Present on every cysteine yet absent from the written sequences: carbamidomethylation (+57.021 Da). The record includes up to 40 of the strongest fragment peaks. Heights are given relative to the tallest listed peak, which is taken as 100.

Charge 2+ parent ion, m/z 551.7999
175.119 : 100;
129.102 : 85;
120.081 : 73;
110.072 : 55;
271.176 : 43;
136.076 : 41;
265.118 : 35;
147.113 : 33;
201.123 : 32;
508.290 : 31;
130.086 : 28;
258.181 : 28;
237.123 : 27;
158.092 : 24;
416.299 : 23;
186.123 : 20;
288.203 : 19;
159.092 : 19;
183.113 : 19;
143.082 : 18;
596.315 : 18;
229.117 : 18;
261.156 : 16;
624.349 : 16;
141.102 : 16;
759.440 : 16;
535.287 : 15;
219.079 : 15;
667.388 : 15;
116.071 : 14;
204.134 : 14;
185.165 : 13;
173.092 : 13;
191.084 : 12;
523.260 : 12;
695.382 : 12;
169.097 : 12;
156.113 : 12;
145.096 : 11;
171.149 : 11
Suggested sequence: RPDLNVFGGK
How sure: 90%
Modifications: none
Calculated mass: 1101.5931 Da
Precursor mass error: -7.1 ppm
Matched intensity: 30%
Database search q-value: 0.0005
From protein: tRNA-dihydrouridine(47) synthase [NAD(P)(+)] (dus-3, Q7SG01)
Location: 177-186
Protein's organism: Neurospora crassa
Precursor neutral mass: 1101.585 Da
Order not fixed by the main ion series: R1-N5
Peak identities:
mz,ion
120.081,Imm-F
129.102,y1-18
130.086,y1-17
147.113,y1
186.123,y2-18
204.134,y2
261.156,y3
596.315,b5
667.388,a6
695.382,b6

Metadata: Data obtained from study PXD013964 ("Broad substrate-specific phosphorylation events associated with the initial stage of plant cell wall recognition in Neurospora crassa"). Organism of origin: Neurospora crassa. The sample: strain: FGSC 2489; genotype: wild type; medium: Vogel's salts, pre-grown on 2% sucrose; treatment: glucomannodextrins; dose: 2 mM; time: 2 minute. Proteins were subjected to digestion with trypsin. Source instrument: Q Exactive.